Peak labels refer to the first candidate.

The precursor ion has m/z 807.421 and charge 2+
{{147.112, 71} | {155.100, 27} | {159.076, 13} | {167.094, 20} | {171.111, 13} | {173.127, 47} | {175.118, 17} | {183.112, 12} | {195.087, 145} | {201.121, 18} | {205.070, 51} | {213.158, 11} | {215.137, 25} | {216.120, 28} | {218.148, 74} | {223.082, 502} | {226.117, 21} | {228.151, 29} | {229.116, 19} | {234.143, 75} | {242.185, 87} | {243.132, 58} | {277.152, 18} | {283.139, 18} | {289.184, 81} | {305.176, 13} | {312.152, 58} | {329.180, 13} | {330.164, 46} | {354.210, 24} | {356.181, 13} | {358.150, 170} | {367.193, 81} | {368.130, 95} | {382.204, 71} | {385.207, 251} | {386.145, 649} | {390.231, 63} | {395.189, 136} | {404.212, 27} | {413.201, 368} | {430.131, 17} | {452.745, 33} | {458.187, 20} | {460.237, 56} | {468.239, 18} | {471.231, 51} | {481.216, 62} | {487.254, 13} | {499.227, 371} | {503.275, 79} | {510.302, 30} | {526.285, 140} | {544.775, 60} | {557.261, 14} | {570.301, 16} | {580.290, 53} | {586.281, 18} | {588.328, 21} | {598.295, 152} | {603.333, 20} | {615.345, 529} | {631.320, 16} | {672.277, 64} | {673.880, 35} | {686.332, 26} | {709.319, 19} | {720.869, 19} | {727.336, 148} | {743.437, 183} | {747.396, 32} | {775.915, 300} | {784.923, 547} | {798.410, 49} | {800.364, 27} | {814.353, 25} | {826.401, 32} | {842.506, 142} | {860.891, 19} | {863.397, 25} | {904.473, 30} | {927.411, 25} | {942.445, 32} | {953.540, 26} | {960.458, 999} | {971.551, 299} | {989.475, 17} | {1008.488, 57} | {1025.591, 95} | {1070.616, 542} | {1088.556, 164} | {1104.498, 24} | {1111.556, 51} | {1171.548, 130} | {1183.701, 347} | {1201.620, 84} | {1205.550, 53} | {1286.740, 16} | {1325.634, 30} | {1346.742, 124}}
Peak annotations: y1 +K = 147.11 | y2 +A = 218.15 | y3 +A = 289.18 | y4 +D = 404.21 | y5 +V = 503.28 | y9 = 863.40 | y10 +P = 960.46 | y11 +K = 1088.56 | y11++ = 544.78 | y12 +L = 1201.62 | b4 = 413.20 | b5 +L = 526.29 | b11 = 1111.56 | b13 +VD = 1325.63 | y2-NH3 = 201.12 | y10-H2O = 942.45 | b4-H2O = 395.19 | a4 = 385.21 | prec-H2O++ = 798.41 | PSTGD internal = 458.19
Top hit: (pyro)-QTSILKPSTGDVDAAK
Conf.: confident
Modifications: cyclisation to pyroglutamate on the N-terminus | Chemical formula: C69H116N18O26 | Monoisotopic mass: 1612.8308 Da | Explained intensity: 27% | Backbone bonds with an ion: 9 of 15 | Observed mass: 1612.827 Da | Residues the ladder does not order: Q1-I4, S8-D11

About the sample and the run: Source species: Arabidopsis thaliana. Digestion: trypsin.